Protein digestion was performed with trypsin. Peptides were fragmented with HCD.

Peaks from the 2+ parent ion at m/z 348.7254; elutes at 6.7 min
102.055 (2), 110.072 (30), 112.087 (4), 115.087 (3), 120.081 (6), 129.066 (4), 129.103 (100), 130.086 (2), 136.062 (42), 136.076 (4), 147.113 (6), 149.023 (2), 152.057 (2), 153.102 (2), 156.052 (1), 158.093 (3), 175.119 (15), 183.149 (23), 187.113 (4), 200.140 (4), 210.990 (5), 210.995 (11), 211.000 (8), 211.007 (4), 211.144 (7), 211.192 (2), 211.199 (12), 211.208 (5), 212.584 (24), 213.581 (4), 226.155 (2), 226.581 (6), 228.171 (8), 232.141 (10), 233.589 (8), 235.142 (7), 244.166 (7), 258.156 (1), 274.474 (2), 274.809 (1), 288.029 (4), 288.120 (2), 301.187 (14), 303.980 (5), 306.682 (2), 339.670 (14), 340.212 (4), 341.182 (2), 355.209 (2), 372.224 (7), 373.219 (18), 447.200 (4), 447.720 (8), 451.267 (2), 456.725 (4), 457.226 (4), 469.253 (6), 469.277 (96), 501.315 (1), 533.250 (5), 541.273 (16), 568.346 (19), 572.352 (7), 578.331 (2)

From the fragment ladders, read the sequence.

The precursor's neutral mass is 695.436 Da, given m/z 348.7254 and charge 2+.

y ladder as read from the C-terminus, with water plus a proton (19.018) as the base:
y1 147.113: +128.095 = K
y2 244.166: +97.053 = P
y3 301.187: +57.021 = G
y4 372.224: +71.037 = A
y5 469.277: +97.053 = P
y6 568.346: +99.069 = V
Remaining mass between the last y ion and MH+: 128.10 = K

The spectrum matches KVPAGPK, whose calculated mass is 695.433 Da.

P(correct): 99%
Peak assignments:
129.103,y1-H2O
130.086,y1-NH3
147.113,y1
211.144,b2-NH3
226.155,y2-H2O
228.171,b2
235.142,y5++
244.166,y2
301.187,y3
340.212,p-NH3++
372.224,y4
469.277,y5
568.346,y6